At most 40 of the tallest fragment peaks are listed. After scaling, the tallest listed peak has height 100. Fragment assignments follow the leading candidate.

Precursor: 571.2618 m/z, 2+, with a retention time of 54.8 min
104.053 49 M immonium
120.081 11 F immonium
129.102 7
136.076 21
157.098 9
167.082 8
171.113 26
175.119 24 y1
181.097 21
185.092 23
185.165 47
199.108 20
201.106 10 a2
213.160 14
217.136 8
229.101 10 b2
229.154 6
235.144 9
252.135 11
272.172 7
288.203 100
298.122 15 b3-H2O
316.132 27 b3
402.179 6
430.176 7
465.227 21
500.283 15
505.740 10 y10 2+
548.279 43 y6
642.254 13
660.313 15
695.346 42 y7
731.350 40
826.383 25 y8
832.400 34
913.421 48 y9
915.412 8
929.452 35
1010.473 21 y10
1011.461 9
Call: MPSMFGGTGTR
Assignment confidence: very high, 99%
Molecular formula: C47H76N14O15S2
Monoisotopic mass: 1140.5056 Da
Mass error: +3.0 ppm
Intensity explained: 38%
From protein: Uncharacterized protein (CHLRE_14g630200v5, A0A2K3CYM6)
Residues: 467-477
Stretches of unproven order: G6-T10
Likely co-fragmented peptide: VLPTAC(cam)PDIR (2+), giving 213.16 b2, 288.20 y2, 500.28 y4, 660.31 y5, 731.35 y6, 832.40 y7, 929.45 y8

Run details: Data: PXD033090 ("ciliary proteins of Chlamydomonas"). Origin (species): Chlamydomonas reinhardtii. Conditions of this sample: strain: 21gr (CC-1690, mt+); genotype: wild type; material: cilia. The protease used was trypsin. Instrument: Q Exactive HF, HCD.